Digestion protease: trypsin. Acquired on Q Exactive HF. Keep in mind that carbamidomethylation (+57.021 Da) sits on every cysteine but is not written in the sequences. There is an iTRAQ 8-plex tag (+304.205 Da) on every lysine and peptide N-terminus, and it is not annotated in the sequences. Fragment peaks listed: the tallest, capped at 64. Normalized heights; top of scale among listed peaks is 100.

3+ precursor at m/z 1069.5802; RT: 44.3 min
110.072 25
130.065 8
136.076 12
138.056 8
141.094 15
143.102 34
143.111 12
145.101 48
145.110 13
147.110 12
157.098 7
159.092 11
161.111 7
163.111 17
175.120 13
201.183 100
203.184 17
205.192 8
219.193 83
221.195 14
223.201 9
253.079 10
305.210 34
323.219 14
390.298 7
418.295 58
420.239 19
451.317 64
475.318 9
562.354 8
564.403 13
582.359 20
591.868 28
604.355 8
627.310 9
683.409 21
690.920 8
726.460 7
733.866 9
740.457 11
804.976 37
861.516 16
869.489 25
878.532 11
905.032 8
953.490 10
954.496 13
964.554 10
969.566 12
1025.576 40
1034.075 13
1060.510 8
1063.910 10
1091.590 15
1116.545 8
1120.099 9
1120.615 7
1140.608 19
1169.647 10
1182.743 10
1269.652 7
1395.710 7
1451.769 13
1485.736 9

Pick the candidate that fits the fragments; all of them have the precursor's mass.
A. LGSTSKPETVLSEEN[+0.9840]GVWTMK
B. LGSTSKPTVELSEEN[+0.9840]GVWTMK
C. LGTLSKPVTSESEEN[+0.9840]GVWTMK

Answer B: LGSTSKPTVELSEEN[+0.9840]GVWTMK. Matched b and y ions per candidate: 21 for A, 23 for B and 17 for C.

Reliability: 0.99
Fragment ions:
157.098,internal GV
159.092,W immonium
390.298,a1
418.295,b1
451.317,y1
475.318,b2
562.354,b3
582.359,y2
591.868,b6²⁺
683.409,y3
690.920,b8²⁺
740.457,b9²⁺
804.976,b10²⁺
861.516,b11²⁺
869.489,y4
905.032,b12²⁺
969.566,b13²⁺
1025.576,y6
1034.075,b14²⁺
1063.910,precursor-NH3³⁺
1091.590,b15²⁺
1120.099,b16²⁺
1140.608,y7
1169.647,b17²⁺
1182.743,b6
1269.652,y8
1485.736,y10